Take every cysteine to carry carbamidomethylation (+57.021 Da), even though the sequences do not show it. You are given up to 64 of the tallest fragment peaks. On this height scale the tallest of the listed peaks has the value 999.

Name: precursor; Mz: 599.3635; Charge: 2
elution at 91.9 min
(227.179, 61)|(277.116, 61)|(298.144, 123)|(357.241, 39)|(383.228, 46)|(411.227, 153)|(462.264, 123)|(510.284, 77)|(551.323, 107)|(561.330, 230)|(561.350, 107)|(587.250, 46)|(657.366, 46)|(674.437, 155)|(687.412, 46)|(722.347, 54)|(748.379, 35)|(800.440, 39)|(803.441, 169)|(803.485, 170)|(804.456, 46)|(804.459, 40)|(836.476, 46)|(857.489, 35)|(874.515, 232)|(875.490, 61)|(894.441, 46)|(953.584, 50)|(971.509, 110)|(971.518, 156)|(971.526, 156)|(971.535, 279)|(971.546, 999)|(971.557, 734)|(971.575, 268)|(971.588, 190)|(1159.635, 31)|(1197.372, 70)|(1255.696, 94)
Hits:
  LIPAEIVTSVR (0.90)
Modifications: none
Theoretical neutral mass: 1196.7129 Da
Mass error: -0.4 ppm
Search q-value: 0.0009
Neutral mass: 1196.712 Da
Residues whose order the peaks leave open: A4-I6, T8-R11
Identified fragments: y4 (462.264), y5 +V (561.330), y8 +AEI (874.515), y9 +P (971.557), b2 +LI (227.179), y8-NH3 (857.489), int(IPAE) (411.227)

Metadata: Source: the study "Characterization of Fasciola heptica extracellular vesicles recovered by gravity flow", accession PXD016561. Sample source (organism): Fasciola hepatica. The sample: material: extracellular vesicles from excretory-secretory products; time: adult stage, 5 h culture; extract: gravity flow dialysis isolation. Digested with trypsin.